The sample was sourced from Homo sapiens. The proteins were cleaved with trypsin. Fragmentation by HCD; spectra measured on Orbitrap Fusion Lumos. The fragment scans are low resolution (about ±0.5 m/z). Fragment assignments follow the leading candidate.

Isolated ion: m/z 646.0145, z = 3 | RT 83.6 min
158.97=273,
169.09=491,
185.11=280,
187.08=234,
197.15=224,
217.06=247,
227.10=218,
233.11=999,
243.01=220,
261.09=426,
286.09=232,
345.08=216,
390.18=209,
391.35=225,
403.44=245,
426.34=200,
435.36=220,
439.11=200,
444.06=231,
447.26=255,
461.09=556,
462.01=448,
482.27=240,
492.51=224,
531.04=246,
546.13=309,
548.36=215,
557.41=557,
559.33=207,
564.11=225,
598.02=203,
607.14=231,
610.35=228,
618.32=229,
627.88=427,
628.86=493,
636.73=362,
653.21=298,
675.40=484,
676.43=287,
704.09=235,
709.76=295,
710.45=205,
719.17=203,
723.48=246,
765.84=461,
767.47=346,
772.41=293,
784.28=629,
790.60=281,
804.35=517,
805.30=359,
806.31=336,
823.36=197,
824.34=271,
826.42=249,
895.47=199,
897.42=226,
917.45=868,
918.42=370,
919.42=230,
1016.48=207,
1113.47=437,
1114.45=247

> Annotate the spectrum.
461.09 is y3, 675.40 is y5, 804.35 is y6, 917.45 is y7, 1016.48 is y8, 1113.47 is y9, 557.41 is y9²⁺, 636.73 is y11²⁺, 261.09 is b2, 564.11 is b5, 823.36 is b8, 548.36 is y9-H2O²⁺, 243.01 is b2-H2O, 233.11 is a2, 895.47 is b16²⁺ or y16²⁺, 158.97 is immonium W, 918.42 is y7 13C, 1114.45 is y9 13C

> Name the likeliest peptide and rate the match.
{"FICTVTGTPVIETIWQK": "99%"}

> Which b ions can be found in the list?
b2, b5 and b8.

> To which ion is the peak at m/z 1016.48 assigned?
Ion: y8. m/z: 1016.48. Corresponds to the last 8 residues (VIETIWQK), charge 1+.

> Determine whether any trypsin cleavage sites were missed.
None.